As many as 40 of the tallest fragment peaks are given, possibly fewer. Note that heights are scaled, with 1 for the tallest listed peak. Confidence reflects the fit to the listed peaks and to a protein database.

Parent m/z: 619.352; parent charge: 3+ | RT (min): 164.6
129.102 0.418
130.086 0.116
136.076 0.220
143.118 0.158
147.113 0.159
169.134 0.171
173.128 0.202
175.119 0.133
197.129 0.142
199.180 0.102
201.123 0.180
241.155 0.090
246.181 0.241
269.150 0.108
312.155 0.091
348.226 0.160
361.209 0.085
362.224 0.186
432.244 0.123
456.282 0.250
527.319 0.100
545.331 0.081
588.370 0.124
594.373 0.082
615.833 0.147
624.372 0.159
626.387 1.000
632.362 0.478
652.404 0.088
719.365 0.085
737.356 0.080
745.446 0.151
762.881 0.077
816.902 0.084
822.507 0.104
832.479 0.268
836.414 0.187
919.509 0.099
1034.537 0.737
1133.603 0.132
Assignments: y1 +K (147.113); y2 +V (246.181); y3 +D (361.209); y4 +A (432.244); y5 +L (545.331); y6 +S (632.362); y7 +L (745.446); y8 +S (832.479); y9 +S (919.509); y10 +N[+0.9840] (1034.537); y11 +V (1133.603); y12 2+ +P (615.833); b5 (527.319); b6 +V (626.387); b7 2+ +P (362.224); b8 +V (822.507); y1-H2O (129.102); y1-NH3 (130.086); a2 (143.118); internal VP-CO (169.134); internal SL-CO (173.128); internal VP (197.129); internal SL (201.123); internal DVP (312.155); internal VKLD (456.282)
Best hit: AVKLDVPVN[+0.9840]SSLSLADVK, 99%
Modifications: deamidation on N9
Cleavages seen: 13 of 17
Neutral mass: 1855.034 Da
Order not shown by the fragments: A1-D5

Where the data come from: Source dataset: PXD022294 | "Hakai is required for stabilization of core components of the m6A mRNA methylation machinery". Sample species: Drosophila melanogaster. Experimental condition: strain: S2R+; material: cells; genotype: control knockdown (lacZ dsRNA). The proteins had been digested by trypsin. Mass spectrometer: Q Exactive Plus. Fragmentation method: HCD.